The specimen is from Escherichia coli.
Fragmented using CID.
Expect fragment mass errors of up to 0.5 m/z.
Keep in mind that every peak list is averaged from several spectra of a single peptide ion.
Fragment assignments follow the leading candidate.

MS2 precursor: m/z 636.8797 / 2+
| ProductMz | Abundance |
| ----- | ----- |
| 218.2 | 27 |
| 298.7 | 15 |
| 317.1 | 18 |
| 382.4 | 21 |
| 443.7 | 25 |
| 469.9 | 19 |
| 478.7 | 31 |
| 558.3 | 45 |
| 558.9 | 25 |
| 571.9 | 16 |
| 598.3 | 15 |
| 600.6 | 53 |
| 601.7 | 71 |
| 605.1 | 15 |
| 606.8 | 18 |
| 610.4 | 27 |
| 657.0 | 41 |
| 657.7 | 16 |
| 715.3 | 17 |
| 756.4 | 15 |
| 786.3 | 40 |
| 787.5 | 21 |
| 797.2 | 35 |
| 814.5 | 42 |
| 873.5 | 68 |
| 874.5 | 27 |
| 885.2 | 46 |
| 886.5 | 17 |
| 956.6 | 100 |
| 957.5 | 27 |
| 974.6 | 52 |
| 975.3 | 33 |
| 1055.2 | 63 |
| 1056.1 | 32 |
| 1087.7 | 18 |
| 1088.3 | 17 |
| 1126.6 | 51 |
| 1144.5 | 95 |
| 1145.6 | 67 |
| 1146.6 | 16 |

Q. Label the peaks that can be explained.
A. 218.2 (y2 +AK) | 317.1 (y3 +V) | 558.3 (y6 +VAA) | 786.3 (y8 +EV) | 873.5 (y9 +S) | 974.6 (y10 +T) | 1087.7 (y11 +L) | 1144.5 (y12 +G) | 715.3 (b7) | 814.5 (b8 +V) | 956.6 (b10 +AA) | 1126.6 (b12 +VA) | 382.4 (b4-H2O) | 598.3 (b6-H2O) | 478.7 (b10++ or y10-H2O++) | 874.5 (y9 M+1) | 957.5 (b10 M+1) | 1145.6 (y12 M+1)

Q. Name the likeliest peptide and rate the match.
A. KGLTSEVVAAVAK
Posterior probability: 99%

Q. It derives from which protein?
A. Ethanolamine ammonia-lyase large subunit (eutB, P0AEJ6), residues 115 to 127.